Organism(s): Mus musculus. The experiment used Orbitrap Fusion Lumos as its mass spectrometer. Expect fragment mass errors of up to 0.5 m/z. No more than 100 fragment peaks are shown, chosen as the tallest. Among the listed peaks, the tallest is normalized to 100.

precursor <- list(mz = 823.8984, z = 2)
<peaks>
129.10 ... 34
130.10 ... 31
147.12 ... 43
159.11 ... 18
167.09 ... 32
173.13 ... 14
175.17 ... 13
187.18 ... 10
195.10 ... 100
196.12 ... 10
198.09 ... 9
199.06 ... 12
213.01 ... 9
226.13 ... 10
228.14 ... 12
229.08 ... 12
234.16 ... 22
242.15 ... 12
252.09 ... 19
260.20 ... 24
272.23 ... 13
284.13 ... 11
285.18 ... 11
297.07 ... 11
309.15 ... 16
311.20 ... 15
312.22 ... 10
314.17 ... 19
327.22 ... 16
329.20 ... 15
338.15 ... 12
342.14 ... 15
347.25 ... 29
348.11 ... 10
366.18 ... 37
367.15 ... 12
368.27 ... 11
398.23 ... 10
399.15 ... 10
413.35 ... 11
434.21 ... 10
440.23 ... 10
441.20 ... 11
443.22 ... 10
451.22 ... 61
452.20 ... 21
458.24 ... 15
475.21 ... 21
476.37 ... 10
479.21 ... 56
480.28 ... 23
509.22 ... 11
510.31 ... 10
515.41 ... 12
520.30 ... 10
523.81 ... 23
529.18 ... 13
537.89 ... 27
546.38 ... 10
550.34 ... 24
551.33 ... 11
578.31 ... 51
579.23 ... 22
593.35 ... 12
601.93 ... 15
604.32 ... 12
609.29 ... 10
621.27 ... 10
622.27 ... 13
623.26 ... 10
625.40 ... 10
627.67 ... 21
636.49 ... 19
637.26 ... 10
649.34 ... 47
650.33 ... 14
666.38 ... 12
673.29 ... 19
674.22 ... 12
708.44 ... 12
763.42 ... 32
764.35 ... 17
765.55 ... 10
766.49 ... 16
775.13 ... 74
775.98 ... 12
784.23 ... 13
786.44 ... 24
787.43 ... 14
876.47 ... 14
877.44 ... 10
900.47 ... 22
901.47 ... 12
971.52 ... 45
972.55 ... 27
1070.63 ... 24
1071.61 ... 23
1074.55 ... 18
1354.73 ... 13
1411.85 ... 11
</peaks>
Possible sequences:
#1 HGGGGIVANLS[Phospho]EQSLK, probability 0.99
Molecular formula: C66H112N21O26P
Precursor mass error: -0.2 ppm
Cleavages seen: 14 of 15
Source protein: Protein phosphatase 1 regulatory subunit 7 (Ppp1r7, Q3UM45)
Protein positions: 35-50
Precursor neutral mass: 1645.782 Da
Order taken from the database: H1-G2
Ions assigned:
  129.10 y1-H2O
  147.12 y1
  167.09 a2
  195.10 b2
  234.16 b3-H2O
  242.15 y2-H2O
  252.09 b3
  260.20 y2
  309.15 b4
  329.20 y3-H2O
  338.15 a5
  347.25 y3
  366.18 b5
  367.15 b5 M+1
  451.22 a6 or y8-H3PO4++
  458.24 y4-NH3
  475.21 y4
  479.21 b6
  480.28 b6 M+1
  537.89 b12-H3PO4++
  550.34 a7
  578.31 b7
  579.23 b7 M+1
  601.93 b13-H3PO4++
  604.32 y5
  649.34 b8
  650.33 b8 M+1
  673.29 y6-H3PO4
  763.42 b9
  764.35 b9 M+1
  775.13 parent-H3PO4++
  786.44 y7-H3PO4
  787.43 y7-H3PO4 M+1
  876.47 b10
  900.47 y8-H3PO4
  901.47 y8-H3PO4 M+1
  971.52 y9-H3PO4
  972.55 y9-H3PO4 M+1
  1070.63 y10-H3PO4
  1074.55 b12-H3PO4
  1354.73 y14-H3PO4
  1411.85 y15-H3PO4